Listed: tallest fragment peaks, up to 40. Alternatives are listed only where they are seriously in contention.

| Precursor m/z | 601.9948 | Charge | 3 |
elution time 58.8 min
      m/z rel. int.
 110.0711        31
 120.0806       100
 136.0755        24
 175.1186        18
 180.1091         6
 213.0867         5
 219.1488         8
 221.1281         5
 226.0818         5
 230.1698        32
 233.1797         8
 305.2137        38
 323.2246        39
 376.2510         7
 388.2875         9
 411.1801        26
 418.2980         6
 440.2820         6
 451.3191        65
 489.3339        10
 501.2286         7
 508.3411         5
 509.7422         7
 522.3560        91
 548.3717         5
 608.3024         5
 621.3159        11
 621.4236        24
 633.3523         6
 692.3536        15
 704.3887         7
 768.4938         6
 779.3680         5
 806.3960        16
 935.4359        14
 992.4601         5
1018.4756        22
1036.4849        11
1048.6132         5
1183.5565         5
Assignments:
ion	m/z
y(1) +K(tmtpro)	451.3191
y(2) +A	522.3560
y(3) +V	621.4236
y(4) +F	768.4938
b(3) +C(cam)LH	411.1801
b(5) +PL	621.3159
b(6) +A	692.3536
b(7) +N	806.3960
b(8) +E	935.4359
b(9) +T	1036.4849
b(10) +F	1183.5565
b(9)-H2O	1018.4756
b(9)-H2O²⁺	509.7422
H immonium	110.0711
F immonium	120.0806
cleaved tag	305.2137
Possible peptides:
  C(cam)LHPLANETFVAK(tmtpro) (prob. 99%)
Mods: carbamidomethylation on C1 and a TMTpro tag on K13; Elemental formula: C75[13C]7H131N19[15N]2O22S; Calculated monoisotopic mass: 1802.9674 Da; Precursor mass error: -2.7 ppm; Cleavages seen: 9 of 12; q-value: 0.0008; Source protein: Four and a half LIM domains protein 1 (FHL1, Q13642); Residues: 71-83

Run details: Sample origin: Homo sapiens. Digestion of the proteins employed trypsin. Acquisition: HCD on Orbitrap Exploris 480.